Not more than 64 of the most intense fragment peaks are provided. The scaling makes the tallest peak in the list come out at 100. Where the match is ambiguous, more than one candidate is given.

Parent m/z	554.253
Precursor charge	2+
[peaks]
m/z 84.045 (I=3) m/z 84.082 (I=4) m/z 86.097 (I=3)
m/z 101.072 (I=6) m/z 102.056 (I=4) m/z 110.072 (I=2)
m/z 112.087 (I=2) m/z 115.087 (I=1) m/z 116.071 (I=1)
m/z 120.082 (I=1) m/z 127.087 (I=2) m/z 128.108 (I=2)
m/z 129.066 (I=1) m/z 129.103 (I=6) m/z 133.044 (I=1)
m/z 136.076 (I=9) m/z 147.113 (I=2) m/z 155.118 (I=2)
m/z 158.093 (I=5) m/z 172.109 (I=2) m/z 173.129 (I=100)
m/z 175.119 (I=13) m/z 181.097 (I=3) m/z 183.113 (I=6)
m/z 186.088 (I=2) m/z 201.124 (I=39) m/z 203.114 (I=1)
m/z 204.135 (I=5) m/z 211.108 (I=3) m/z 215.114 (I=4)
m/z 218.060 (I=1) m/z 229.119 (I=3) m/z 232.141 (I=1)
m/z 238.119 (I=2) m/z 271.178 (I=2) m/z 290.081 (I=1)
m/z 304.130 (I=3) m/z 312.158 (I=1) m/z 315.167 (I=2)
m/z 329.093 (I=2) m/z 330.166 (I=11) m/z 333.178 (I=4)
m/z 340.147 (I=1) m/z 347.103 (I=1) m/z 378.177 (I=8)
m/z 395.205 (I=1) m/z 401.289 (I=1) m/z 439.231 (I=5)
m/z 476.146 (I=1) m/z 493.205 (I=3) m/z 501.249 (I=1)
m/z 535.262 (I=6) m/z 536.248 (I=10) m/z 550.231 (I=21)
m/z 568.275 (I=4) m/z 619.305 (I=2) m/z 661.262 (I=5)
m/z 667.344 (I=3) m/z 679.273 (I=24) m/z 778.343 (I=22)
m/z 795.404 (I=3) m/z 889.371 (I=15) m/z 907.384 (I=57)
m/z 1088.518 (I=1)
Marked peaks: 173.129 a2, 907.384 y8, 201.124 b2, 679.273 y6, 778.343 y7, 550.231 y5, 889.371 y8-H2O, 330.166 b3, 129.103 y1-H2O, 183.113 b2-H2O, 204.135 y2, 661.262 y6-H2O, 102.056 imm(E), 333.178 y3, 84.082 imm(K-NH3), 229.119 VE internal, 84.045 imm(E-H2O), 493.205 y4, 211.108 VE-H2O internal, 147.113 y1, 315.167 y3-H2O, 329.093 EGC[Carbamidomethyl]-H2O internal, 347.103 EGC[Carbamidomethyl] internal, 290.081 C[Carbamidomethyl]E internal, 218.060 GC[Carbamidomethyl] internal, 133.044 imm(C(cam)), 312.158 b3-H2O, 476.146 EGC[Carbamidomethyl]E internal
Possible sequences:
1. TVEVEGC[Carbamidomethyl]EGK (0.99)
Mods: carbamidomethylation on C7; Molecular formula: C44H74N12O19S; Calculated mass: 1106.4914 Da; Intensity explained: 75%; Measured neutral mass: 1106.491 Da; Order not fixed by the main ion series: T1-V2

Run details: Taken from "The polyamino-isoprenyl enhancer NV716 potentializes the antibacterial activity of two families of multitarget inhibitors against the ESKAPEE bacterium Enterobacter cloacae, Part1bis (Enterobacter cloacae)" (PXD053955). The sample analysed here came from Enterobacter cloacae. Conditions of this sample: strain: ATCC 23355; material: cell lysate; extract: streptavidin enrichment of click-labelled proteins. Digestion of the proteins employed trypsin. Spectrometer: Q Exactive Plus. Fragments with a clear isotope pattern were recalculated as singly charged ions.